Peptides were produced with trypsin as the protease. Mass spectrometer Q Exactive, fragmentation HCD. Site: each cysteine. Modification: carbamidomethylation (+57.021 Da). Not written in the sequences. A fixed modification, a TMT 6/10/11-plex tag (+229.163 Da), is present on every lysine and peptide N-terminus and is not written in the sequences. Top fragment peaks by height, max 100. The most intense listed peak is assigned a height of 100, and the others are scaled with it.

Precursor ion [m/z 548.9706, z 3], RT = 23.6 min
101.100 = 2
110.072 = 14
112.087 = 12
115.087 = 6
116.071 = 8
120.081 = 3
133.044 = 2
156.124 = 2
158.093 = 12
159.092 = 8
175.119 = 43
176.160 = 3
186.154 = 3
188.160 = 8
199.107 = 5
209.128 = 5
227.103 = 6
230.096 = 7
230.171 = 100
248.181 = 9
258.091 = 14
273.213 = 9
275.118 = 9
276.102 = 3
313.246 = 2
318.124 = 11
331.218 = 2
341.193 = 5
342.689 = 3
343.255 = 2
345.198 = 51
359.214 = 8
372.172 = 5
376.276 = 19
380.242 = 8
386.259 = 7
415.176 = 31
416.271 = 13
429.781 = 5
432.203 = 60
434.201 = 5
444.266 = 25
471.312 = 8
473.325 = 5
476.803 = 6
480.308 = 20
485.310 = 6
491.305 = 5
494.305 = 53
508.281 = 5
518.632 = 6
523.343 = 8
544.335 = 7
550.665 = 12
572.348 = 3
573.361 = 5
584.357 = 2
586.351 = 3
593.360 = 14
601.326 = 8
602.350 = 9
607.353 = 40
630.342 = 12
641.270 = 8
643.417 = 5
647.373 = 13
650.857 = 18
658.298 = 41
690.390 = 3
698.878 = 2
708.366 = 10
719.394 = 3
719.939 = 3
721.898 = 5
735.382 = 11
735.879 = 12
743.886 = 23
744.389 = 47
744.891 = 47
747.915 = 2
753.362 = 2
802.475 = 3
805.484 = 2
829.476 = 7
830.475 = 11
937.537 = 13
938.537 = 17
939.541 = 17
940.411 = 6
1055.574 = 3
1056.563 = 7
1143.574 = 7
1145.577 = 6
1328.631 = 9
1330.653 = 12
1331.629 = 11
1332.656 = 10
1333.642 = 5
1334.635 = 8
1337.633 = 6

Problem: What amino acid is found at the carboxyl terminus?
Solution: Arginine, written R.

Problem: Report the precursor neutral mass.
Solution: Take the m/z, subtract 1.00728, multiply what remains by 3, and you get 1643.890 Da.

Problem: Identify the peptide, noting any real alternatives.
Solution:
1) DVWKPEPCR 99%

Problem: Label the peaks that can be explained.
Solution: 175.119 = y1, 432.203 = y3, 658.298 = y5, 508.281 = y6 2+, 601.326 = y7 2+, 650.857 = y8 2+, 345.198 = b1, 444.266 = b2, 630.342 = b3, 494.305 = b4 2+, 607.353 = b6 2+, 158.093 = y1-NH3, 318.124 = y2-NH3, 415.176 = y3-NH3, 641.270 = y5-NH3, 647.373 = b7-NH3 2+, 416.271 = a2, 602.350 = a3, 584.357 = internal-KPE, 643.417 = internal-VWK, 112.087 = R-NH3 immonium, 133.044 = C(cam) immonium, 159.092 = W immonium, 230.171 = cleaved tag

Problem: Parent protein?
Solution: Collagen alpha-1(II) chain (COL2A1, P02458), residues 45 to 53; the same sequence is also encoded elsewhere (other genes: 1).

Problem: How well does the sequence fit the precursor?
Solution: Calc. m/z 548.9693, error +2.4 ppm.